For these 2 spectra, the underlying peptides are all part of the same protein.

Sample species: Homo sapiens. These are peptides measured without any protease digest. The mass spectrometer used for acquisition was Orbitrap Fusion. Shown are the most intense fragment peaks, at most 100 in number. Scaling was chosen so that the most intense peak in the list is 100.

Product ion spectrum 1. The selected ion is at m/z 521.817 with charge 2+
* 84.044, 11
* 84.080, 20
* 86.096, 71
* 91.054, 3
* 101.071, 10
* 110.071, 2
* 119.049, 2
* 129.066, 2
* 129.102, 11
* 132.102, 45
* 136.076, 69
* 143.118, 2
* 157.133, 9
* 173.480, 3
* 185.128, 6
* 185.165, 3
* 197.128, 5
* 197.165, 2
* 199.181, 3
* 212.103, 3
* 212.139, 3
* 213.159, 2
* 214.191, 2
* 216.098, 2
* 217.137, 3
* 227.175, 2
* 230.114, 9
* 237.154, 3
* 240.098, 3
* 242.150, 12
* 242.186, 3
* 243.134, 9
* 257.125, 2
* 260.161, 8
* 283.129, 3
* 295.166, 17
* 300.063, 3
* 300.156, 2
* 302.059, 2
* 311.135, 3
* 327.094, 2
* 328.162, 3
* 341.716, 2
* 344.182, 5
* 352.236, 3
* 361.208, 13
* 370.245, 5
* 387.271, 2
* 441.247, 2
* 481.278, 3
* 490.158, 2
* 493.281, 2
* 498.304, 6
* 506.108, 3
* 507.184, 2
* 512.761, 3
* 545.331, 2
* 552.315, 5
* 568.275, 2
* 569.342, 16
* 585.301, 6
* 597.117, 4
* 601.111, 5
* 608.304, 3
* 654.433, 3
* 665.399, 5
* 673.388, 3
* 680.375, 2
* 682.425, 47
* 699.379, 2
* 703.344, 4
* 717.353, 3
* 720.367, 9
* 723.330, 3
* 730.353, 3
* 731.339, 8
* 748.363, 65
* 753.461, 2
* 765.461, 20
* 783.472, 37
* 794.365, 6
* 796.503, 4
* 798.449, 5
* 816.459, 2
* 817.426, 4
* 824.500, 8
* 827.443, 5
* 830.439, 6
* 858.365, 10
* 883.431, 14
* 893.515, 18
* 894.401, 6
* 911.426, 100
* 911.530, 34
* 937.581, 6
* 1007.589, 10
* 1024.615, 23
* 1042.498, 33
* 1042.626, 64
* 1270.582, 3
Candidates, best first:
- KLQQALTQL, probability 99%
Labelled peaks: 132.102 -> y1, 260.161 -> y2, 361.208 -> y3, 545.331 -> y5, 673.388 -> y6, 242.186 -> b2, 370.245 -> b3, 498.304 -> b4, 569.342 -> b5, 682.425 -> b6, 341.716 -> b6++, 783.472 -> b7, 911.530 -> b8, 242.150 -> y2-H2O, 243.134 -> y2-NH3, 344.182 -> y3-NH3, 352.236 -> b3-H2O, 481.278 -> b4-NH3, 552.315 -> b5-NH3, 665.399 -> b6-NH3, 765.461 -> b7-H2O, 893.515 -> b8-H2O, 214.191 -> a2, 654.433 -> a6, 1042.626 -> parent, 328.162 -> int QQA, 441.247 -> int LQQA, 84.044 -> immonium Q-NH3, 84.080 -> immonium K-NH3, 86.096 -> immonium L/I, 101.071 -> immonium Q

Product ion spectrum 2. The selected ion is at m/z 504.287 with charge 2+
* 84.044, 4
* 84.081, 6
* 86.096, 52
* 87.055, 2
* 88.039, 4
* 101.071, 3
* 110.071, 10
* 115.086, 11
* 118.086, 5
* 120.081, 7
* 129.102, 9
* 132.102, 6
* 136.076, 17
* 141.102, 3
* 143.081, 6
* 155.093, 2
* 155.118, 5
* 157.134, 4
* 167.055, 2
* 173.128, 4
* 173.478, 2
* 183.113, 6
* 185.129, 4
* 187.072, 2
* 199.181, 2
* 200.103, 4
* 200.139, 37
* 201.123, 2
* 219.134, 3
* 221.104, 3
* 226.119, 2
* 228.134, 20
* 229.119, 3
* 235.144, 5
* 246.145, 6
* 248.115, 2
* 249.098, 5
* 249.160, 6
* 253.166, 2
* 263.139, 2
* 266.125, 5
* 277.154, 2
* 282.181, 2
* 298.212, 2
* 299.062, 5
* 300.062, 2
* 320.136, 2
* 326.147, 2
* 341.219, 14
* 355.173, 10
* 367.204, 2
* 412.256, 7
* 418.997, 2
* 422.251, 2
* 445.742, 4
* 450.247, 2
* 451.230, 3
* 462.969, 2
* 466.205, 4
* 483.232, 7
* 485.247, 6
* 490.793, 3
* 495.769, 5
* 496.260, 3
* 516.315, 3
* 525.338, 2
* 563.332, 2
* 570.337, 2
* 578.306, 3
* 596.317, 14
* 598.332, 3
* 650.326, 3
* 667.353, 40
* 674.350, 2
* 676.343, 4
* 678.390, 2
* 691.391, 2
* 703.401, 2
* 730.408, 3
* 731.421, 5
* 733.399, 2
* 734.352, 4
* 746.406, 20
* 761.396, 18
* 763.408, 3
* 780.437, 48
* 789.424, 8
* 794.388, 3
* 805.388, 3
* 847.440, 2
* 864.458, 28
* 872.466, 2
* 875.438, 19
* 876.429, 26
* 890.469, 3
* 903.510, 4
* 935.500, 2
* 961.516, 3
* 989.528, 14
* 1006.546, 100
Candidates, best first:
- NLLAIQHQA, probability 99%
Labelled peaks: 355.173 -> y3, 483.232 -> y4, 596.317 -> y5, 667.353 -> y6, 780.437 -> y7, 228.134 -> b2, 341.219 -> b3, 412.256 -> b4, 525.338 -> b5, 466.205 -> y4-NH3, 650.326 -> y6-NH3, 763.408 -> y7-NH3, 87.055 -> a1, 200.139 -> a2, 495.769 -> parent-NH3++, 298.212 -> int LLA, 450.247 -> int AIQH, 84.044 -> immonium Q-NH3, 86.096 -> immonium L/I, 101.071 -> immonium Q, 110.071 -> immonium H
Likely co-fragmented peptide: AAGERIYNI (2+), giving 132.102 -> y1, 143.081 -> b2, 200.103 -> b3, 246.145 -> y2, 485.247 -> b5, 598.332 -> b6, 678.390 -> y5, 761.396 -> b7, 864.458 -> y7, 875.438 -> b8, 935.500 -> y8

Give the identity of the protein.
Angiomotin-like protein 1 (AMOTL1, Q8IY63).

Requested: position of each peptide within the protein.
NLLAIQHQA (117-125), KLQQALTQL (611-619).

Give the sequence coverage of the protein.
Coverage: 18 of 956 residues, 2%.